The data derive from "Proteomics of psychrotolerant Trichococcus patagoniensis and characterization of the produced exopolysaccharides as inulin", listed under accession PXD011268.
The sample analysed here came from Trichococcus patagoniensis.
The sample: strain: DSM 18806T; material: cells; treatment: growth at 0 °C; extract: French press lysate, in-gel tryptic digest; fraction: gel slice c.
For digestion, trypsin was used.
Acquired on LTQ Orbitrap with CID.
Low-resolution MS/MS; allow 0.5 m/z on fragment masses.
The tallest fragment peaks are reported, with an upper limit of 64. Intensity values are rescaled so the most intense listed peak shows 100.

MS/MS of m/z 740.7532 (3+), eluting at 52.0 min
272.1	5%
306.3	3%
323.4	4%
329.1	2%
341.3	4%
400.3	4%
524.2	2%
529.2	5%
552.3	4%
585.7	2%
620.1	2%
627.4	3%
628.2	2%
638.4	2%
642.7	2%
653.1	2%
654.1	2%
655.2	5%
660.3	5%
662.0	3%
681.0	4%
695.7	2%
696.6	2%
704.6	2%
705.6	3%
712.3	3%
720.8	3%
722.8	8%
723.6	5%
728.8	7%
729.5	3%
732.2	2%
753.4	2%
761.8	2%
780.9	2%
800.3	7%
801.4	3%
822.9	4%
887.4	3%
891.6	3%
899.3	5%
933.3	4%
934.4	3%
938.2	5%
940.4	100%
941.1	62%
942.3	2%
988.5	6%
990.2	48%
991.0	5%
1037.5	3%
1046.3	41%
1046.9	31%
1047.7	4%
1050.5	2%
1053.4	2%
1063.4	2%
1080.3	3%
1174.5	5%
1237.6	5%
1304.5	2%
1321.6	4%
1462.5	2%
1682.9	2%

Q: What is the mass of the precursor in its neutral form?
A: The m/z less the proton mass (1.00728), all multiplied by 3, is 2219.238 Da.

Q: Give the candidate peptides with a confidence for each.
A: KLVPTYTIEEFVASLEKPR, probability 99%

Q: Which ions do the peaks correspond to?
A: 272.1 (y2), 341.3 (b3), 400.3 (y3), 529.2 (y4), 712.3 (y6-NH3), 800.3 (y7), 801.4 (y7 13C), 940.4 (y16^2), 990.2 (y17^2), 1046.9 (y18^2), 1174.5 (b10), 1304.5 (y11), 1321.6 (b11)